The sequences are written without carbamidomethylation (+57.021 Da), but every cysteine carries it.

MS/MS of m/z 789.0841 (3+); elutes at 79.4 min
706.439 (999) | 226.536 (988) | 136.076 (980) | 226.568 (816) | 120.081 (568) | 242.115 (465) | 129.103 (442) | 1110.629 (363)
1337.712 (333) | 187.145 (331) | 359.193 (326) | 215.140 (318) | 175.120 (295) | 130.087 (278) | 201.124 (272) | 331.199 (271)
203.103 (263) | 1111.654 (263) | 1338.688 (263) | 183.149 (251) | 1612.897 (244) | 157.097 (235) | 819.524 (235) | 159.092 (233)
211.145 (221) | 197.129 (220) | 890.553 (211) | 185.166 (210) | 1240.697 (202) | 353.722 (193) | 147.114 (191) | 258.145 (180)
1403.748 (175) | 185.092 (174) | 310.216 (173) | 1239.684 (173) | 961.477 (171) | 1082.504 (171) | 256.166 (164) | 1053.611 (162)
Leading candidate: GDGVSHTVPIYEGYALPHAILR [fairly high]
Calculated mass: 2364.2226 Da | Matched intensity: 32% | Bonds covered: 8 of 21 | Observed mass: 2364.230 Da
Fragment ions: [(136.076, "imm(Y)"), (175.120, "y1"), (310.216, "VPI internal"), (353.722, "y6 2+"), (706.439, "y6"), (819.524, "y7"), (890.553, "y8"), (1053.611, "y9"), (1110.629, "y10"), (1239.684, "y11"), (1240.697, "y11 13C"), (1612.897, "y14")]

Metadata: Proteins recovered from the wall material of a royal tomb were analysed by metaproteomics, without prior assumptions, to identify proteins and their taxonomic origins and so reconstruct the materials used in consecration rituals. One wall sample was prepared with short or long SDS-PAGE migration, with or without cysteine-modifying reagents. Sample conditions: material: tomb wall material. Digestion: trypsin. Note that the instrument was Orbitrap Exploris 480.